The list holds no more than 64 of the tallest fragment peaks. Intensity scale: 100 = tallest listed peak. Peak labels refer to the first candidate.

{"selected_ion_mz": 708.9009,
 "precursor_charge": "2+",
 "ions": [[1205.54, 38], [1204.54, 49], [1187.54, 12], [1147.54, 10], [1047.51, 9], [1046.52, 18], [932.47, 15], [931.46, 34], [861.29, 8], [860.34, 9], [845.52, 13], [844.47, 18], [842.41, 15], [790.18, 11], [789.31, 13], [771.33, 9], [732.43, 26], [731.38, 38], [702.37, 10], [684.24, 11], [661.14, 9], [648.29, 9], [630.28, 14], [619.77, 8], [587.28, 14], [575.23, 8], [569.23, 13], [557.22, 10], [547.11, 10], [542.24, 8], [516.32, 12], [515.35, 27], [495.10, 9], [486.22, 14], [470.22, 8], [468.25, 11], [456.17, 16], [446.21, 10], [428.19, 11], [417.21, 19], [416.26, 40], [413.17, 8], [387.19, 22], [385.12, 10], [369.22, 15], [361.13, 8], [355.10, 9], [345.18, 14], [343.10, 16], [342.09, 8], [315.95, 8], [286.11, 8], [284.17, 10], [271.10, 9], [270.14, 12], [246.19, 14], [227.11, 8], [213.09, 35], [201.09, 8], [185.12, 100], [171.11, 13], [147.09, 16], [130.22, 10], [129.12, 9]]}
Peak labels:
147.09 → y1 +K
246.19 → y2 +V
345.18 → y3 +V
416.26 → y4 +A
515.35 → y5 +V
630.28 → y6 +D
731.38 → y7 +T
844.47 → y8 +L
931.46 → y9 +S
1046.52 → y10 +D
1147.54 → y11 +T
1204.54 → y12 +G
213.09 → b2 +VL
270.14 → b3 +G
486.22 → b5 +TD
129.12 → y1-H2O
1187.54 → y12-NH3
468.25 → b5-H2O
185.12 → a2
343.10 → a4
516.32 → y5 iso1
932.47 → y9 iso1
1047.51 → y10 iso1
1205.54 → y12 iso1
Rank 1: VLGTDSLTDVAVVK
Certainty: secure, 99%
Runners-up: none close
Mods: none
Theoretical neutral mass: 1415.7872 Da
Matched intensity: 57%
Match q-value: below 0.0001
Protein: Peptidase S1 and S6, chymotrypsin/Hap (Tery_5059, Q10UW0)
Residues the ladder does not order: V1-L2

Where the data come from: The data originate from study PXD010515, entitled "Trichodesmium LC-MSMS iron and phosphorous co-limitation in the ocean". Sampled organism(s): Trichodesmium erythraeum IMS101. Experimental condition: strain: IMS101. Proteins were subjected to digestion with trypsin. Tandem mass spectra were obtained on Orbitrap Fusion. Fragments were measured at unit resolution, so match them within 0.5 m/z.